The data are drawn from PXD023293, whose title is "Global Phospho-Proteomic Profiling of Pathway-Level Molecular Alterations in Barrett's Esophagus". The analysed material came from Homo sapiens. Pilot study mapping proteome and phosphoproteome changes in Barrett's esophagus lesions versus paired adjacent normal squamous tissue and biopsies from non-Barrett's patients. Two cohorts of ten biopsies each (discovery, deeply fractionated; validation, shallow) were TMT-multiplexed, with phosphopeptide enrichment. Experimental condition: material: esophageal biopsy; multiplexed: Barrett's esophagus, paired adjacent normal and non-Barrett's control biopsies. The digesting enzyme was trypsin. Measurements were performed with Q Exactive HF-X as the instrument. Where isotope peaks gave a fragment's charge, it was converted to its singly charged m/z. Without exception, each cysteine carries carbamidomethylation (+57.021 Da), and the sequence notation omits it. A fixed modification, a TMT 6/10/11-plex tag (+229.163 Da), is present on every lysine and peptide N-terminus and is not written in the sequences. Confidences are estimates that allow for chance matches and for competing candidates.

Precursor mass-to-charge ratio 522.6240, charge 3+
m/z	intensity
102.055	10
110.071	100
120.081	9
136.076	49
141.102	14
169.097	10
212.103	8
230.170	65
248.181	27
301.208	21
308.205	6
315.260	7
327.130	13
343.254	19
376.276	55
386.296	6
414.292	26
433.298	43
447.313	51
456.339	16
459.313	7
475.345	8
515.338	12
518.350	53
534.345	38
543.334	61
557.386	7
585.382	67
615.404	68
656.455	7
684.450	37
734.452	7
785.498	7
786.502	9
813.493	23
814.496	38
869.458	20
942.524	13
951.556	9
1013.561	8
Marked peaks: 230.170 -> intact tag, 543.334 -> b3, 376.276 -> y1, 136.076 -> imm(Y), 433.298 -> y2, 534.345 -> y3, 414.292 -> b2, 301.208 -> b1, 869.458 -> b6, 327.130 -> PND internal, 515.338 -> a3, 102.055 -> imm(E), 386.296 -> a2
Ranking:
* AIEPNDYTGK, 99%
Modified residues: only the fixed ones | Formula: C64[13C]8H114N14[15N]2O22 | Theoretical neutral mass: 1564.8503 Da | Explained intensity: 40% | Protein: Gamma-glutamylcyclotransferase (GGCT, O75223) | Organism: Homo sapiens | Observed mass: 1564.850 Da